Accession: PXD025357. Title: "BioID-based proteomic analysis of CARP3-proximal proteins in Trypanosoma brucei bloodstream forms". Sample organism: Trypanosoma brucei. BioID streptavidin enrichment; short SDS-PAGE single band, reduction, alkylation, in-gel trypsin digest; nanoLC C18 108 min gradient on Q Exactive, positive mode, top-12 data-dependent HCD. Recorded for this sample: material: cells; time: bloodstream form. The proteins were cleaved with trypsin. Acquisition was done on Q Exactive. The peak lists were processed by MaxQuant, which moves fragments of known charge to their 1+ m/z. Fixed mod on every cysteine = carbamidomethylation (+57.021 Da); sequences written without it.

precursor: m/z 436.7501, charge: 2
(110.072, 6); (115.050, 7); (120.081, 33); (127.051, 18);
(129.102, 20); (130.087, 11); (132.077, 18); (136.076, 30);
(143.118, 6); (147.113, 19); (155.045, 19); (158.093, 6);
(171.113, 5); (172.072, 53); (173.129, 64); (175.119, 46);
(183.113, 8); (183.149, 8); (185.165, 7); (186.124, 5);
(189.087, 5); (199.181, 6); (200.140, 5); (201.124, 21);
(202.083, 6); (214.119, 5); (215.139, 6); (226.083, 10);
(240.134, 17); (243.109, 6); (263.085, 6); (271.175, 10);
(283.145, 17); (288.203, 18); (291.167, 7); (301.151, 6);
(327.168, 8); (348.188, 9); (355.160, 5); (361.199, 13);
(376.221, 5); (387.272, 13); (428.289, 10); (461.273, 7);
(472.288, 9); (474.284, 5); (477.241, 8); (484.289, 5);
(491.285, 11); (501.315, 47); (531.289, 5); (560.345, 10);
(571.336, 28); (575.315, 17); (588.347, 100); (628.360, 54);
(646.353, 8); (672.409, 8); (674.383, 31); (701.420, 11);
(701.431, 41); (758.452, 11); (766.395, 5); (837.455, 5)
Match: GNLSNVLR, probability 99%
Calculated monoisotopic mass: 871.4876 Da; Mass error: -2.2 ppm; Intensity explained: 36%; Protein match: ADP/ATP translocase (Tb10.61.1810, Q388C4); Residues: 80-87; Organism: Trypanosoma brucei; Residues the ladder does not order: G1-N2
Peak annotations: 155.045 [b2-NH3]; 158.093 [y1-NH3]; 172.072 [b2]; 175.119 [y1]; 271.175 [y2-NH3]; 288.203 [y2]; 301.151 [internal SNV]; 355.160 [b4-NH3]; 387.272 [y3]; 484.289 [y4-NH3]; 501.315 [y4]; 588.347 [y5]; 701.431 [y6]